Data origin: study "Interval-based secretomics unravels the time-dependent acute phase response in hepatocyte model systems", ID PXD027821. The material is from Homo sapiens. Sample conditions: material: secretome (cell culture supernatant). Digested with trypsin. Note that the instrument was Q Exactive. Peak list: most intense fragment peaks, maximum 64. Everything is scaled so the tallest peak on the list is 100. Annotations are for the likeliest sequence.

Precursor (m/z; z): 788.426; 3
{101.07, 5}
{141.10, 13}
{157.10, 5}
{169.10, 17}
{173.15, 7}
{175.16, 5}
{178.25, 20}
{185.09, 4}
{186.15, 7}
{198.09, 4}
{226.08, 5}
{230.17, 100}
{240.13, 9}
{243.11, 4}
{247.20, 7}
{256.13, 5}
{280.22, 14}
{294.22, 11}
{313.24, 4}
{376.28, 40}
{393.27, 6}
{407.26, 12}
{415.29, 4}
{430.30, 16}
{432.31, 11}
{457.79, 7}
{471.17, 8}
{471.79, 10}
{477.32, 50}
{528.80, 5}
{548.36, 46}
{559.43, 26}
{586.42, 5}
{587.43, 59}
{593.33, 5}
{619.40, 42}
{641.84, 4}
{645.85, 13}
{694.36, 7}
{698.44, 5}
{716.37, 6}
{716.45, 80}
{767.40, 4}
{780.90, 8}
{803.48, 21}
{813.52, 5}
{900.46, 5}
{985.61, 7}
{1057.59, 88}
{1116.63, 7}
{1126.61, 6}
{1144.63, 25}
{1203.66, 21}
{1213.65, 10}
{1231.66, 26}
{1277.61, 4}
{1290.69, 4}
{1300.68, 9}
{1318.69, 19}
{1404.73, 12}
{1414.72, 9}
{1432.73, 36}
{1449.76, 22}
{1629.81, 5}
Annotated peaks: {"y1": 376.28, "y2": 477.32, "y3": 548.36, "y4": 619.40, "y5": 716.45, "y6": 803.48, "b1": 587.43, "b1^2+": 294.22, "b3": 813.52, "b3^2+": 407.26, "b4^2+": 471.79, "b5": 1057.59, "b6": 1144.63, "b7": 1231.66, "b8": 1318.69, "b9": 1432.73, "b10^2+": 780.90, "y5-H2O": 698.44, "b6-H2O": 1126.61, "b7-H2O": 1213.65, "b8-H2O": 1300.68, "b9-H2O": 1414.72, "b11-H2O": 1629.81, "a1": 559.43, "a6": 1116.63, "a7": 1203.66, "a8": 1290.69, "a9": 1404.73, "internal-PA-CO": 141.10, "internal-SP-CO": 157.10, "internal-PA": 169.10, "internal-SP": 185.09, "internal-PAA": 240.13, "internal-NQ": 243.11, "internal-SPA": 256.13, "internal-PEED": 471.17, "imm(Q)": 101.07, "tag ion": 230.17}
Best match: [TMT6plex]-K[TMT6plex]PEEDSSSNQSPAATK[TMT6plex]
Certainty: firm
Modifications: a TMT 6/10/11-plex tag on the N-terminus, a TMT 6/10/11-plex tag on K1 and a TMT 6/10/11-plex tag on K16
Theoretical neutral mass: 2362.2585 Da
Share of listed intensity explained: 81%
From protein: Reticulon-1 (RTN1, Q16799)
Residues: 553-568
Taxon: Homo sapiens
Measured neutral mass: 2362.256 Da